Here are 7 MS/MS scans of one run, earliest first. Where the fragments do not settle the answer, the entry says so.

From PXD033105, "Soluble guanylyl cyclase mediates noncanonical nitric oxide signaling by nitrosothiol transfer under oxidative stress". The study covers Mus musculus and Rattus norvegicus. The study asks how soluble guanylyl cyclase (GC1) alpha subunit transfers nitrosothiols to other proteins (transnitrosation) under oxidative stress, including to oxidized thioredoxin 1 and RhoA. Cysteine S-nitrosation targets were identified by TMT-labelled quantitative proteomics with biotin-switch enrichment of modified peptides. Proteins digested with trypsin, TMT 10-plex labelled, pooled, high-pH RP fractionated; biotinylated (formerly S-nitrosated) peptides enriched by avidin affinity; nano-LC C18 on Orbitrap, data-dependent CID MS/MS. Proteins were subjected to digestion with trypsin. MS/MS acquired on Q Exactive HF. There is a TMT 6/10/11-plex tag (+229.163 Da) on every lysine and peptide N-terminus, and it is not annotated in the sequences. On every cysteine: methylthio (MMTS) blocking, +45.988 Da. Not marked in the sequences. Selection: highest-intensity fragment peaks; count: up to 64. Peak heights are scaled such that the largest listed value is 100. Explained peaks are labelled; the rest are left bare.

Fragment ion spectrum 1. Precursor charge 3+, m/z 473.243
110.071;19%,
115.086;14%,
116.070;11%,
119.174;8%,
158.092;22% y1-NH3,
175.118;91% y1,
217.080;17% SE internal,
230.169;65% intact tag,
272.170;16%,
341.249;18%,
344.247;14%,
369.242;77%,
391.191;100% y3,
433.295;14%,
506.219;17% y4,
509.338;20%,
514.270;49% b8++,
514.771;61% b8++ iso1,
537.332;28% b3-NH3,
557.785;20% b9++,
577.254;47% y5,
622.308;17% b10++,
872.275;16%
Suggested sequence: RPAASEADSER
Probability correct: 0.90
Modified residues: only the fixed ones
Theoretical neutral mass: 1416.7160 Da
Bonds covered: 5 of 10
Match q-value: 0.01
Measured neutral mass: 1416.707 Da

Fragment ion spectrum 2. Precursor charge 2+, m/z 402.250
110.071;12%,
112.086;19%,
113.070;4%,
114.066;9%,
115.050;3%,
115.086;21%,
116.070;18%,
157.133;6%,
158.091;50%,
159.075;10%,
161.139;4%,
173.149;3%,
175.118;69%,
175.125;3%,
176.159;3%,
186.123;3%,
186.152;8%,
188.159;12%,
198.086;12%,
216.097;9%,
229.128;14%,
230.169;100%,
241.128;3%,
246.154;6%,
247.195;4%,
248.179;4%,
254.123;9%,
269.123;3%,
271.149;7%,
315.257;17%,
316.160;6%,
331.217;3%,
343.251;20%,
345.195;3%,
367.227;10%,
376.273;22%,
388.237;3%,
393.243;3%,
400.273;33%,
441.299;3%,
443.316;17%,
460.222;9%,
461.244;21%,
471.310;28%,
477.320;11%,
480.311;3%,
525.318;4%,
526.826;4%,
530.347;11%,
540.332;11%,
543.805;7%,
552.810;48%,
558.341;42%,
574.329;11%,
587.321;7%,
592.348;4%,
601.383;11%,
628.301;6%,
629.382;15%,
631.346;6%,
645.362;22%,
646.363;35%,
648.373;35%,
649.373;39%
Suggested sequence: unassigned
Measured neutral mass: 802.485 Da

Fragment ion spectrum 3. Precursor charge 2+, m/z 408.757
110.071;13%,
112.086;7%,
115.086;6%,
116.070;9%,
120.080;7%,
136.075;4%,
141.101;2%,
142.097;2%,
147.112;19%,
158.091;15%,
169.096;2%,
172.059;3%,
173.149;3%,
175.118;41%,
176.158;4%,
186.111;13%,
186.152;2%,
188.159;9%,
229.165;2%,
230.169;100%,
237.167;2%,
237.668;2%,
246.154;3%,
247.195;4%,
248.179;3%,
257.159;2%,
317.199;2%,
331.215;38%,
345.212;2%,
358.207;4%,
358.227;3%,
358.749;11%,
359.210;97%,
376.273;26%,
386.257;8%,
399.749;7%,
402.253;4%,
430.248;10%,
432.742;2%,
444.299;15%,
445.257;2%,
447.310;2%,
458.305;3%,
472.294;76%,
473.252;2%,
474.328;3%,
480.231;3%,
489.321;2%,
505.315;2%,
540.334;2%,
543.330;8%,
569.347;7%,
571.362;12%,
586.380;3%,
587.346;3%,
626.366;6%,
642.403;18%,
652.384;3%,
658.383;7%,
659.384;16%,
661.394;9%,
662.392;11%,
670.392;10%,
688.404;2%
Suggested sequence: none found
Measured neutral mass: 815.499 Da

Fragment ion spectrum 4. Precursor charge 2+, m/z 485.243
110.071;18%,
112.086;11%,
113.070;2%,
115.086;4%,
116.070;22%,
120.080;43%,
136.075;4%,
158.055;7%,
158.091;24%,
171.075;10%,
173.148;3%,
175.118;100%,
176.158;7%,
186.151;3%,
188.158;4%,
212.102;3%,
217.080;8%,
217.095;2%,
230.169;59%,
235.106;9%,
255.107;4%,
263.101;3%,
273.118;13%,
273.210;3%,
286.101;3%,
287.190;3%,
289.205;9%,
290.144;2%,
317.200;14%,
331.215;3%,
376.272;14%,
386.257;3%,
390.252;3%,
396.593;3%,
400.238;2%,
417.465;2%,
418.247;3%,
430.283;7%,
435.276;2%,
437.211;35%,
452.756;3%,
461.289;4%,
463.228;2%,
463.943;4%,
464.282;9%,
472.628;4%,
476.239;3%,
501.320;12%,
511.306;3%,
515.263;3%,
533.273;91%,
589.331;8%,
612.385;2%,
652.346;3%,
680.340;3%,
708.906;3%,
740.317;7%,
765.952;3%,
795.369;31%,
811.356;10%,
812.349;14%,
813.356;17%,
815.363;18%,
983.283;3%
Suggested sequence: no reliable match
Measured neutral mass: 968.471 Da

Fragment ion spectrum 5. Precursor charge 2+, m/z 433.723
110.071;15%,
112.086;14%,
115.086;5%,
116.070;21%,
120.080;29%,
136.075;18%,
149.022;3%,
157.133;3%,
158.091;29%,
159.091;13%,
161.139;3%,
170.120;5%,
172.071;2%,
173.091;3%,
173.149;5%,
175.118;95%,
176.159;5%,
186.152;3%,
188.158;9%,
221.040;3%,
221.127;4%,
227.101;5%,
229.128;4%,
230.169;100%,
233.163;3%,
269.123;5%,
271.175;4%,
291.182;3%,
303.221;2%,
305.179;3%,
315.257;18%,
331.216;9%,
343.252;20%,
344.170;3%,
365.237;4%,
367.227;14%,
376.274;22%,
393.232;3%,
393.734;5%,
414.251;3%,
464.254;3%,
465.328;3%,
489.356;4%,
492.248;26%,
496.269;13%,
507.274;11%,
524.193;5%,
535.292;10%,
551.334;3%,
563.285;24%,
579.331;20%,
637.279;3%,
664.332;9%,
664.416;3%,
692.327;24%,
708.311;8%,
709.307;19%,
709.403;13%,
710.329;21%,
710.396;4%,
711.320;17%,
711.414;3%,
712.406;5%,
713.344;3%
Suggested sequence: none found
Measured neutral mass: 865.431 Da

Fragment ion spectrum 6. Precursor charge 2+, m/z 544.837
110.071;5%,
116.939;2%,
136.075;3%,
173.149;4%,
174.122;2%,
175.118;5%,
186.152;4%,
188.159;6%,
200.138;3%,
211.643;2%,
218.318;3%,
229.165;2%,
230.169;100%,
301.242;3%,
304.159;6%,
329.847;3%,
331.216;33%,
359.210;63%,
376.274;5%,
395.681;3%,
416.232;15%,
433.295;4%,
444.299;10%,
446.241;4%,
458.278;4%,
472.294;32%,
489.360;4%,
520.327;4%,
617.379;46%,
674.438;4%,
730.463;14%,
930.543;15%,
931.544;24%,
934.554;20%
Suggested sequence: no reliable match
Measured neutral mass: 1087.659 Da

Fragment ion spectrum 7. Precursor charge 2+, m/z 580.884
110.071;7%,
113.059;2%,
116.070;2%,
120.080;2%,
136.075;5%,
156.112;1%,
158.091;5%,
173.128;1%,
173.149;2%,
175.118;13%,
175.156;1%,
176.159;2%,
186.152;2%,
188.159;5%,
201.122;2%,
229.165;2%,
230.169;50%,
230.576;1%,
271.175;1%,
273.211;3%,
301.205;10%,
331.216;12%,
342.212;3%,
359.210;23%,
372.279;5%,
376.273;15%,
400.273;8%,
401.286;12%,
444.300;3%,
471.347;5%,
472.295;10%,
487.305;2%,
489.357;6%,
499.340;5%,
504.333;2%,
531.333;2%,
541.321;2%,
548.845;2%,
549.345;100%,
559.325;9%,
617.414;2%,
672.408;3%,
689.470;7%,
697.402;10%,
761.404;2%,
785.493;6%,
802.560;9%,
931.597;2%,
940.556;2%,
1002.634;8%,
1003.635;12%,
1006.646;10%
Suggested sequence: no peptide assigned
Measured neutral mass: 1159.753 Da